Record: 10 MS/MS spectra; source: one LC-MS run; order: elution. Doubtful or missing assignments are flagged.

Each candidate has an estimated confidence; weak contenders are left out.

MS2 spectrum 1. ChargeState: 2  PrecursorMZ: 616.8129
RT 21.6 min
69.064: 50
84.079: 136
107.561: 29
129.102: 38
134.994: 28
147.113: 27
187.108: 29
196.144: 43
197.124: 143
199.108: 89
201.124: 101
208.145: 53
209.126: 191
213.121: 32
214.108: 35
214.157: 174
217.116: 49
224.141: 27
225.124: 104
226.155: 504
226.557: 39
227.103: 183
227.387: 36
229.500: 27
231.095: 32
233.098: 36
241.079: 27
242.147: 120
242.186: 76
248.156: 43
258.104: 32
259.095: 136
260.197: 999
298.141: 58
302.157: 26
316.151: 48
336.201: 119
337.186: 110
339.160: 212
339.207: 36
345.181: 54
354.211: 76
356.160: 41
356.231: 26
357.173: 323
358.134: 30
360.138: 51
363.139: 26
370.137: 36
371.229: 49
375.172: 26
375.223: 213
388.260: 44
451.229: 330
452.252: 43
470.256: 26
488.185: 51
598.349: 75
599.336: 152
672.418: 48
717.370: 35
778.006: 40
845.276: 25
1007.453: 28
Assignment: no reliable match

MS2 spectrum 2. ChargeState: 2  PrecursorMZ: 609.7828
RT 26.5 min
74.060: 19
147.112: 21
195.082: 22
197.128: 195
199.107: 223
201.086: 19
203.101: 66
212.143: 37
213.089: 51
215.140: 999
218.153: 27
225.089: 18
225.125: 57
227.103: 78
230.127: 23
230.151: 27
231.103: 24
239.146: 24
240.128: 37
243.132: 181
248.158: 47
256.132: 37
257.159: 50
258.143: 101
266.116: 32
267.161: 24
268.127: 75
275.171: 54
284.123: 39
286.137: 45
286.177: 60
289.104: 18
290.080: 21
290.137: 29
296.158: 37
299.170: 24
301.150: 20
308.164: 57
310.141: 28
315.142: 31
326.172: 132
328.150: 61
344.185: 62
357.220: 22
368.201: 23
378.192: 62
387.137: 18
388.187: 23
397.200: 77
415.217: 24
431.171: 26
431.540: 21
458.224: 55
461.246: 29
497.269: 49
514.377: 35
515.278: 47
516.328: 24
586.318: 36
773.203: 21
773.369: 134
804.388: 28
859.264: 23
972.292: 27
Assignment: TPEC[+57.0215]QAAWQK [60%]
Fragment matches: a1 at 74.06, y1 at 147.11, b2 at 199.11, y2-H2O at 257.16, y2-NH3 at 258.14, y2 at 275.17, b3-H2O at 310.14, b3 at 328.15, y3 at 461.25

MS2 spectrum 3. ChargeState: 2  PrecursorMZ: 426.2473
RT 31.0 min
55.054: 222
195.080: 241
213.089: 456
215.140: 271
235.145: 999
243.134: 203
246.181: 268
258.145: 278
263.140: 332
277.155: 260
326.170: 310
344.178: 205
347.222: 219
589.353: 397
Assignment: no confident match

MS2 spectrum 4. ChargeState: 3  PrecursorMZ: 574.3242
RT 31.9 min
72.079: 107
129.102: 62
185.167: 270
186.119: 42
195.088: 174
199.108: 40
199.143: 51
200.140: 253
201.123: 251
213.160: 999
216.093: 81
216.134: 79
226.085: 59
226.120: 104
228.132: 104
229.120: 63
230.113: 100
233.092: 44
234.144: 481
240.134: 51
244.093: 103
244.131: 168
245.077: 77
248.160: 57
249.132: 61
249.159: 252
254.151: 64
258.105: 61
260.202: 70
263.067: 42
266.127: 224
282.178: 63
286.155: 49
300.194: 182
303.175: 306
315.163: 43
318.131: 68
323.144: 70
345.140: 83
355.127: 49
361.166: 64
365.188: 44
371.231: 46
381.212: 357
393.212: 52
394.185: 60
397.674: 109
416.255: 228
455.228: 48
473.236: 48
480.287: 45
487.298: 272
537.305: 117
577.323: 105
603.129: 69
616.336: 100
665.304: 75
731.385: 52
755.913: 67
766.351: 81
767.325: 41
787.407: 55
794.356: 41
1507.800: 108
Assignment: VLSAADKTNVK[+57.0215]GVFSK [15%]; alternatively VLSAADK[+57.0215]TNVKGVFSK [15%]; alternatively VLSAAD[+57.0215]KTNVKGVFSK [10%]
The site of the modification is ambiguous.
Fragment matches, assuming the first: immonium V at 72.08, y1-H2O at 129.10, a2 at 185.17, b2 at 213.16, y2-H2O at 216.13, internal SAA at 230.11, y2 at 234.14, b3-H2O at 282.18, b3 at 300.19, internal SAAD at 345.14, b4 at 371.23, y3 at 381.21, y4 at 480.29, y5 at 537.31

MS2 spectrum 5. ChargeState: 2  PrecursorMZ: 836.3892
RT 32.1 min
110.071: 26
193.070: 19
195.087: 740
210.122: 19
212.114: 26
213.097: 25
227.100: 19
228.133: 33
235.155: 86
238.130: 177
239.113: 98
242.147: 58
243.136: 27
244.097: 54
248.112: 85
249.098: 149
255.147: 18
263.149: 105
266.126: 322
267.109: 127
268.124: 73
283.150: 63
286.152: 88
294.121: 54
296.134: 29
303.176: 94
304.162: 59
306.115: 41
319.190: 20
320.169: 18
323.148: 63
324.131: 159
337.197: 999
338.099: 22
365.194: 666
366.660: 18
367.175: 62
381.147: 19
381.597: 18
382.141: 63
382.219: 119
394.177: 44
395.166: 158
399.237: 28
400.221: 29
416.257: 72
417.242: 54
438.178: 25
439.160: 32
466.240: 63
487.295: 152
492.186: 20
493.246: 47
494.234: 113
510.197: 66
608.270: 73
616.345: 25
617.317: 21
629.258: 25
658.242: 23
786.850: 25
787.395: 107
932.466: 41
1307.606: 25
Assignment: VAGHQ[+0.9840]DEFGNEALQR [60%]; alternatively VAGHQDEFGN[+0.9840]EALQR [15%]
The site of the modification is ambiguous.
Fragment matches, assuming the first: immonium H at 110.07, b3-H2O at 210.12, b3 at 228.13, y2-NH3 at 286.15, y2 at 303.18, internal GHQ[+0.9840] at 324.13, a4 at 337.20, b4 at 365.19, internal AGHQ[+0.9840] at 395.17, y3-NH3 at 399.24, y3 at 416.26, a5 at 466.24, y4 at 487.30, b5 at 494.23, y5 at 616.35, y14 2+ at 786.85, y7 at 787.40, y11 at 1307.61

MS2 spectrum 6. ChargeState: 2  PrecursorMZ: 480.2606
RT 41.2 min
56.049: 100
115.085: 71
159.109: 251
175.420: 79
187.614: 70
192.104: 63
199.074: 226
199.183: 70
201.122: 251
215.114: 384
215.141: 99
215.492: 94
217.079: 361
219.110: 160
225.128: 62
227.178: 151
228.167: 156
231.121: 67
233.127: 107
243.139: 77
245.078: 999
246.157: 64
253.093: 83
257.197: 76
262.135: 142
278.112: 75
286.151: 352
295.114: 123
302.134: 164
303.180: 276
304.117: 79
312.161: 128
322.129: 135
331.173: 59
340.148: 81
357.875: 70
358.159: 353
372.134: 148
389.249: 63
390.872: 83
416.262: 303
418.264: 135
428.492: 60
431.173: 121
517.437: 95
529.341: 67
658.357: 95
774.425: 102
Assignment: SVDELLGAR [99%]
Modified residues: none
Precursor error: -1.8 ppm
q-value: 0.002
Order not shown by the fragments: S1-D3, A8-R9
Fragment matches: y2 at 246.16, y3-NH3 at 286.15, b3 at 302.13, y3 at 303.18, y4 at 416.26, b4 at 431.17, y5 at 529.34

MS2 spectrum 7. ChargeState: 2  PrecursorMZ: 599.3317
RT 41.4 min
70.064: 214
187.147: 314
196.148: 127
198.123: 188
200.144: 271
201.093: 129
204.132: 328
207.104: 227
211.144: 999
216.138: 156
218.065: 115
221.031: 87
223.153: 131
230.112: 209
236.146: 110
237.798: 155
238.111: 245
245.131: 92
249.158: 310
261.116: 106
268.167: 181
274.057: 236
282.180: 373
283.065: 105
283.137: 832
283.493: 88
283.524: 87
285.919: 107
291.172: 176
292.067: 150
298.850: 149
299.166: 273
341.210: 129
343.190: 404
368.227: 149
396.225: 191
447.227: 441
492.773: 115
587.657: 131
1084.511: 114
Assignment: LPANILEGSQR [30%]
Fragment matches: immonium P at 70.06, b2 at 211.14, b3 at 282.18, a4 at 368.23, b4 at 396.23, y4 at 447.23

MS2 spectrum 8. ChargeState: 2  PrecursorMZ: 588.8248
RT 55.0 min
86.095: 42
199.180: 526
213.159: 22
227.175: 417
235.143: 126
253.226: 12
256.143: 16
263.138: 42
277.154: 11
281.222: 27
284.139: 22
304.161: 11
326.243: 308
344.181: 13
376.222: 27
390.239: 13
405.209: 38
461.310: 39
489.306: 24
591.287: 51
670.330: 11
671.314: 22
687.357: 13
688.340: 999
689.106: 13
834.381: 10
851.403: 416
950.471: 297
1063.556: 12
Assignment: IIVKQCDMVK [35%]
Fragment matches: immonium L/I at 86.10, a2 at 199.18, internal IV at 213.16, b2 at 227.18, b3 at 326.24, y7-NH3 at 834.38, y7 at 851.40, y8 at 950.47, y9 at 1063.56

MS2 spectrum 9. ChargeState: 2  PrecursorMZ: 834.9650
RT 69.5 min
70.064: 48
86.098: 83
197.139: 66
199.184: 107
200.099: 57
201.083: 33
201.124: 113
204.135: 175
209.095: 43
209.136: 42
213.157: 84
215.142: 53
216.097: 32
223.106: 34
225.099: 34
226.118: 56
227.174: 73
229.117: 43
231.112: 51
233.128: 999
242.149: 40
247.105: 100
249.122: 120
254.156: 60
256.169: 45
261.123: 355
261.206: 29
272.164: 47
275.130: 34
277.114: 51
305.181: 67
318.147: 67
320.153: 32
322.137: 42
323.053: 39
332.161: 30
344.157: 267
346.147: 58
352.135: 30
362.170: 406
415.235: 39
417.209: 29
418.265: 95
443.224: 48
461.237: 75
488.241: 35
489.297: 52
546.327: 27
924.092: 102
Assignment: PYTVALTSYALALTGK [80%]
Fragment matches: immonium P at 70.06, immonium L/I at 86.10, internal TV at 201.12, y2 at 204.14, a2 at 233.13, b2 at 261.12, y3 at 305.18, internal SYA at 322.14, b3-H2O at 344.16, b3 at 362.17, y4 at 418.27, b4-H2O at 443.22, b4 at 461.24, y5 at 489.30

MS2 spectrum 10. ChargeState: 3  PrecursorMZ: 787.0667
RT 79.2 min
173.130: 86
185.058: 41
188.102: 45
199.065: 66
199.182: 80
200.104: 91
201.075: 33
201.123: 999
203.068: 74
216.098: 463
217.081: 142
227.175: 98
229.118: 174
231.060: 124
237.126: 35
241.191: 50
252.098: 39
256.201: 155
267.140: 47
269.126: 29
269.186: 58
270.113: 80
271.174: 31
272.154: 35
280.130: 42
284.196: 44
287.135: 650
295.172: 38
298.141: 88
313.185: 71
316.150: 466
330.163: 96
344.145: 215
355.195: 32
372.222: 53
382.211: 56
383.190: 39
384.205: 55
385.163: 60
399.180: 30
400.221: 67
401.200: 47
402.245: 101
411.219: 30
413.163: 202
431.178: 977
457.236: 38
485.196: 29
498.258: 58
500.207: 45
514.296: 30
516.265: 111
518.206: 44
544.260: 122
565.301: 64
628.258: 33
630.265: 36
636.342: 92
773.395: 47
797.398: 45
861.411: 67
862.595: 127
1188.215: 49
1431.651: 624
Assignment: SLDN[+0.9840]ISQALSELSNLHAYNLR [90%]
Modified residues: deamidation on N4
Precursor error: -1.4 ppm
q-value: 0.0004
Order not shown by the fragments: S1-L2, S6-L15, N19-R21
Fragment matches: a2 at 173.13, b2 at 201.12, y2-NH3 at 271.17, internal SQA at 287.14, b3-H2O at 298.14, internal QAL at 313.19, b3 at 316.15, internal LSE at 330.16, internal LDN[+0.9840] at 344.15, internal ISQA at 400.22, internal ALSE at 401.20, y3 at 402.25, b4-H2O at 413.16, b4 at 431.18, a5 at 516.27, b5 at 544.26, y4 at 565.30, y5 at 636.34, y6 at 773.40

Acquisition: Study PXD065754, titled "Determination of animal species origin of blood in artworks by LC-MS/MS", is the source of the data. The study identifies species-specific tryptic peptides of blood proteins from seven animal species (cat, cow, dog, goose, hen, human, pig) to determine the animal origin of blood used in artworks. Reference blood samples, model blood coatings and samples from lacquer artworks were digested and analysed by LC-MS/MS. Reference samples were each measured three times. The sample: extract: tryptic peptide digest. Digestion: trypsin. What were the spectra measured on? timsTOF HT.